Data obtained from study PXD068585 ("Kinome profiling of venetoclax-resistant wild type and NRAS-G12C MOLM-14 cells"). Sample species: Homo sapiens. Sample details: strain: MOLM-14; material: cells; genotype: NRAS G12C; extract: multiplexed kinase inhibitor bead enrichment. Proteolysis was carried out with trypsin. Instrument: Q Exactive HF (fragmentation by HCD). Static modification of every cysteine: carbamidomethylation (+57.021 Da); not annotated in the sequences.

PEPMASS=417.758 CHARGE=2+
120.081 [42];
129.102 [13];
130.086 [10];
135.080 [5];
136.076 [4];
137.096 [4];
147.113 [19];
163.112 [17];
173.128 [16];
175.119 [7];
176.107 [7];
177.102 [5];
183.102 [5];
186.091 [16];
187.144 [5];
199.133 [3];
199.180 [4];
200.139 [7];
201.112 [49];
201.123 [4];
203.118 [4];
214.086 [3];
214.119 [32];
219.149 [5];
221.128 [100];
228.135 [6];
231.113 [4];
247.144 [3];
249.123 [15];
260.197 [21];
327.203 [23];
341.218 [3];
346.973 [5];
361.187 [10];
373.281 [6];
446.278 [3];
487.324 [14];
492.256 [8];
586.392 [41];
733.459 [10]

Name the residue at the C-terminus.
Lysine, written K.

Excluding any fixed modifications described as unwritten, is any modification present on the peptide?
No, none to report.

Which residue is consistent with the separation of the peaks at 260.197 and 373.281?
The two peaks differ by 113.084; this matches leucine or isoleucine (L/I), residue mass 113.084.

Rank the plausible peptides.
TFVNILK (0.99)

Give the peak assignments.
147.113,y1
260.197,y2
373.281,y3
487.324,y4
586.392,y5
733.459,y6
249.123,b2
129.102,y1-H2O
130.086,y1-NH3
231.113,b2-H2O
221.128,a2
200.139,internal NI-CO
214.119,internal VN
219.149,internal FV-CO
228.135,internal NI
247.144,internal FV
327.203,internal VNI
341.218,internal NIL
361.187,internal FVN
120.081,immonium F

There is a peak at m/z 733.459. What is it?
The ion at m/z 733.459 is y6, corresponding to the last 6 residues (FVNILK), charge 1+.

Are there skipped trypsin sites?
The peptide contains none.